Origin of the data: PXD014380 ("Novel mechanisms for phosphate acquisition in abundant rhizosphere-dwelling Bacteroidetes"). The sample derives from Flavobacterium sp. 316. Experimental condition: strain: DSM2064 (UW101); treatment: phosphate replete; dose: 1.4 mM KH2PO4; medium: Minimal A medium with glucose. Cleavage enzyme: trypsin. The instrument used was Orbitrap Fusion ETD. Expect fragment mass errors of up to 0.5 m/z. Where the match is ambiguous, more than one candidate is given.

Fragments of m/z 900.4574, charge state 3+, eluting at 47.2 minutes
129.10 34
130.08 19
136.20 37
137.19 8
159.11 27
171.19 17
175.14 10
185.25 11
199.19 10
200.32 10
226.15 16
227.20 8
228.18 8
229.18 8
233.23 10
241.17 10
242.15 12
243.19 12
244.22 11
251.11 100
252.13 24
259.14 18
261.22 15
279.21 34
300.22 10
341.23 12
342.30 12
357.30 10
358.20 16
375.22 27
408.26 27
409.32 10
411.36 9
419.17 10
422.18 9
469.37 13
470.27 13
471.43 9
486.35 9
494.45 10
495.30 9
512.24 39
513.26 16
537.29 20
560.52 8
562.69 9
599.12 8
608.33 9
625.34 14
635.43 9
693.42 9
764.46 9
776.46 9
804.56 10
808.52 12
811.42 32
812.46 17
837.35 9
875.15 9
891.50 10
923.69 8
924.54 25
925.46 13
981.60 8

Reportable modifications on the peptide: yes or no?
No, none to report.

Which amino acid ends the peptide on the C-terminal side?
Lysine (K)

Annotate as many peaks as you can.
{"261.22": "y2 +NK", "375.22": "y3 +N", "512.24": "y4 +H", "625.34": "y5 +I", "811.42": "y6 +W", "924.54": "y7 +I", "875.15": "y14^2+", "279.21": "b2 +DY", "408.26": "b3 +E", "537.29": "b4 +E", "129.10": "y1-H2O", "358.20": "y3-NH3", "608.33": "y5-NH3", "251.11": "a2", "136.20": "immonium Y", "159.11": "immonium W", "409.32": "b3 M+1", "513.26": "y4 M+1", "812.46": "y6 M+1", "925.46": "y7 M+1"}

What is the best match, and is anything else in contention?
1. DYEEWLDKNKLNNLIWIHNNK, probability 0.99

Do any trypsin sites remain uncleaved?
The chain stayed uncut after K8 and K10, which makes 2.